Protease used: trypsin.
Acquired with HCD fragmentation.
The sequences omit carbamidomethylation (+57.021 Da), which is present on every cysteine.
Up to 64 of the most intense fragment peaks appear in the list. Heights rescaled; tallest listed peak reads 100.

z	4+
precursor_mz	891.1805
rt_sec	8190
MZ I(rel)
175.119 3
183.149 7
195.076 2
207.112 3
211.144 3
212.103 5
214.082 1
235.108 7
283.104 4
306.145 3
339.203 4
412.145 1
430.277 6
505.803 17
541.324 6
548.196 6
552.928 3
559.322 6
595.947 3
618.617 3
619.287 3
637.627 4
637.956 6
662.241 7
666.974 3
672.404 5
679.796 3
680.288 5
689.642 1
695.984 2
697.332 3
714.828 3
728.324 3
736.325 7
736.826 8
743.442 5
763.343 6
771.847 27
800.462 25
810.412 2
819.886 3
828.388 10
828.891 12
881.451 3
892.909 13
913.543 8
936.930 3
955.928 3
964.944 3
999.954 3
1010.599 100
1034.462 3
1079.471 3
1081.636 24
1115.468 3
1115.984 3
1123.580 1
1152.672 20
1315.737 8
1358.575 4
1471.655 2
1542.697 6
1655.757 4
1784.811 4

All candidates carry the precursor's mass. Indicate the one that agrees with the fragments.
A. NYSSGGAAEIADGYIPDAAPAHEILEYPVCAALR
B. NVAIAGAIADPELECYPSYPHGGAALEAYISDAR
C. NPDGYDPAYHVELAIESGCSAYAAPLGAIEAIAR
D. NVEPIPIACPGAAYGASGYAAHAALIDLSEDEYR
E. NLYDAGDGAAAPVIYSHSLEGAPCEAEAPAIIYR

C, that is, NPDGYDPAYHVELAIESGCSAYAAPLGAIEAIAR. Compare the matched b and y ions: 2 for A, 1 for B, 25 for C, 1 for D and 1 for E.

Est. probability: 0.99
Peak assignments: {"175.119": "y1", "183.149": "internal-PL-CO", "195.076": "b2-NH3", "207.112": "internal-AY-CO", "211.144": "internal-PL", "212.103": "b2", "235.108": "internal-AY", "306.145": "internal-AYA", "339.203": "internal-APLG", "430.277": "y4", "505.803": "y10++", "541.324": "y11++", "548.196": "internal-PDGYD", "559.322": "y5", "662.241": "b6", "672.404": "y6", "697.332": "internal-PAYHVE", "736.325": "b13++", "736.826": "b13++ iso1", "743.442": "y7", "771.847": "b14++", "800.462": "y8", "828.388": "b15++", "828.891": "b15++ iso1", "892.909": "b16++", "913.543": "y9", "955.928": "b18-H2O++", "964.944": "b18++", "1010.599": "y10", "1079.471": "b20-H2O++", "1081.636": "y11", "1115.468": "b21-NH3++", "1152.672": "y12", "1315.737": "y13", "1358.575": "b12", "1471.655": "b13", "1542.697": "b14", "1655.757": "b15", "1784.811": "b16"}